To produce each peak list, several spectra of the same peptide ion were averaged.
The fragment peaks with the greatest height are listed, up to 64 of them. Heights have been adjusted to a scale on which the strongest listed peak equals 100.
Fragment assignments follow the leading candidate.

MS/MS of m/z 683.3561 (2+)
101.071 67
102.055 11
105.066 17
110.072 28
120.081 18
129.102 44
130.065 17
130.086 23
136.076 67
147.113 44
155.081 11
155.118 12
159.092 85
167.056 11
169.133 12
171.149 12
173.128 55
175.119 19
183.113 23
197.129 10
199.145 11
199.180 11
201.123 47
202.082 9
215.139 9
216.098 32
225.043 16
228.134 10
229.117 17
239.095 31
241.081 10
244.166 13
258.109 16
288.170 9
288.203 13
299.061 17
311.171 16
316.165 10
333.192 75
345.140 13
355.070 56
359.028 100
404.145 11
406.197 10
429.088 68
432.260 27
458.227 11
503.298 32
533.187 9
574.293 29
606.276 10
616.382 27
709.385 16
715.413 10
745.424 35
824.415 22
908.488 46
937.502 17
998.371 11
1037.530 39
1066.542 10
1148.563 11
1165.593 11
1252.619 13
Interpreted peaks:
147.113,y1 +K
333.192,y2 +W
432.260,y3 +V
503.298,y4 +A
616.382,y5 +L
745.424,y6 +E
908.488,y7 +Y
1037.530,y8 +E
1165.593,y9 +Q
1252.619,y10 +S
201.123,b2 +LS
458.227,b4 +QE
129.102,y1-H2O
130.086,y1-NH3
316.165,y2-NH3
1148.563,y9-NH3
574.293,y9-H2O++
183.113,b2-H2O
311.171,b3-H2O
173.128,a2
216.098,internal-SQ
258.109,internal-QE
345.140,internal-SQE
406.197,internal-YEL
101.071,imm Q
102.055,imm E
136.076,imm Y
159.092,imm W
ID: LSQEYELAVWK - 0.99
PTMs: none; Intensity explained: 57%; Backbone bonds with an ion: 10 of 10; Protein: Formate hydrogenlyase subunit 6 (hycF, P16432); Location: 92-102; Species: Escherichia coli; Stretches of unproven order: none

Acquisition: The sample was sourced from Escherichia coli. The experiment used HCD for fragmentation.